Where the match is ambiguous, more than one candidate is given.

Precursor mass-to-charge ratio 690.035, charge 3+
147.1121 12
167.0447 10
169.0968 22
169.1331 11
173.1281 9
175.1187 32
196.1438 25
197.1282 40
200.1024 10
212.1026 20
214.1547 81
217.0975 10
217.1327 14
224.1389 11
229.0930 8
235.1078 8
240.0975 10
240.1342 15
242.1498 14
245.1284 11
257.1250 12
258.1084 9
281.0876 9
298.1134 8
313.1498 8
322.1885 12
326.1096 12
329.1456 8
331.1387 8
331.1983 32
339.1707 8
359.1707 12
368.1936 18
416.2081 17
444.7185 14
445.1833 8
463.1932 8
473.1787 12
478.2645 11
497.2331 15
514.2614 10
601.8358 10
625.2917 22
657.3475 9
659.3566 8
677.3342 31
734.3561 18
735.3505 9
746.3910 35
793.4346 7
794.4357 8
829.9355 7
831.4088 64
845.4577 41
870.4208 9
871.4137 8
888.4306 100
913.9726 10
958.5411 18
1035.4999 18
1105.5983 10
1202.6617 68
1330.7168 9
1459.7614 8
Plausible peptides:
  QIPAAQEQPFIVSNQNKR, probability 99%
Mods: none
Formula: C90H146N28O28
Theoretical neutral mass: 2067.0861 Da
Bond coverage: 11 of 17
Taxon: Homo sapiens
Precursor neutral mass: 2067.083 Da
Residues whose order the peaks leave open: Q1-I2, P3-A4, A5-Q6, N14-K17
Labelled peaks:
214.1547	a2
1202.6617	y10
845.4577	y7
746.3910	y6
175.1187	y1
625.2917	PAAQEQ internal
368.1936	PAAQ internal
958.5411	y8
240.1342	PAA internal
497.2331	PAAQE internal
242.1498	b2
224.1389	b2-H2O
913.9726	y16^2+
601.8358	y10^2+
1105.5983	y9
1330.7168	y11
657.3475	y11-NH3^2+
329.1456	AQE internal
1459.7614	y12
659.3566	y5
829.9355	y14^2+

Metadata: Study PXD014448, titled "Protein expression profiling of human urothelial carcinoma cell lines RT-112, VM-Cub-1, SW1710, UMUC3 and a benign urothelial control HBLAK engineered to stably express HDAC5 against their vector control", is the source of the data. Sample from Homo sapiens. Sample conditions: strain: VM-CUB-1; material: cultured cells; genotype: empty vector control; health: urothelial carcinoma; medium: DMEM GlutaMAX with 10% fetal calf serum. Proteins were cut into peptides with trypsin. Acquisition details: instrument Q Exactive, fragmentation HCD.